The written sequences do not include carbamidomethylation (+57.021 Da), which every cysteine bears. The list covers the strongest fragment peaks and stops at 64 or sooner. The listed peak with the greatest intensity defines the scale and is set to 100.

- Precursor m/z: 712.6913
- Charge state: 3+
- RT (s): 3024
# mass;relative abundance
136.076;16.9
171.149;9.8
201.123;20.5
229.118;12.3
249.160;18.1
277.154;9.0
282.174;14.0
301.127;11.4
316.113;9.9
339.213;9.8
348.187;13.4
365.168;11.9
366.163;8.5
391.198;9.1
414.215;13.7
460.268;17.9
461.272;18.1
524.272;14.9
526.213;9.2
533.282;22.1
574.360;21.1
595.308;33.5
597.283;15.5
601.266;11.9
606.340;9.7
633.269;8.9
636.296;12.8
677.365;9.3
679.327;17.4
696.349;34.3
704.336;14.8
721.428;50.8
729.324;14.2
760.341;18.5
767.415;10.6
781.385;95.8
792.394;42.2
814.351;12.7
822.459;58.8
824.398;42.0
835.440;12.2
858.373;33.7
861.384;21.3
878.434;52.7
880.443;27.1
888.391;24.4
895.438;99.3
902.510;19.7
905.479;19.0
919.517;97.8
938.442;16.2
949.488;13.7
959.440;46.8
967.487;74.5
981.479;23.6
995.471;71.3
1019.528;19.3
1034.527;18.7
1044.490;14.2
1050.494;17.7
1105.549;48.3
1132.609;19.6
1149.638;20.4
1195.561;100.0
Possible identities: {"YHLPALASNPLAQYFAM(ox)GR": "good, 90%"}
Elemental formula: C98H146N26O26S | Theoretical neutral mass: 2135.0622 Da | Precursor error: -4.8 ppm | Intensity explained: 27% | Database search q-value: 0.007 | Neutral mass: 2135.052 Da
Fragment annotation:
- 597.283: y5
- 760.341: y6
- 888.391: y7
- 959.440: y8
- 301.127: b2
- 414.215: b3
- 967.487: b9
- 981.479: b18(2+)
- 533.282: y5-64
- 824.398: y7-64
- 895.438: y8-64
- 677.365: b6-18
- 835.440: b8-18
- 949.488: b9-18
- 524.272: b10-17(2+)
- 136.076: imm. Y

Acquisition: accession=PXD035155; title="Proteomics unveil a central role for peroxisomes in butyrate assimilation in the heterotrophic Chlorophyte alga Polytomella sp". Origin (species): Polytomella sp. SAG 198.80. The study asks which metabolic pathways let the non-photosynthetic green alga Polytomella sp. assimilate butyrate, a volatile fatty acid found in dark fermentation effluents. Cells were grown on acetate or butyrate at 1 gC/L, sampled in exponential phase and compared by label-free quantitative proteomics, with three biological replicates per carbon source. Conditions of this sample: strain: SAG 198.80; material: cells; medium: HAP medium with acetate (1 gC/L); time: exponential growth phase. The protein sample was treated with trypsin for digestion. The data come from Q Exactive HF.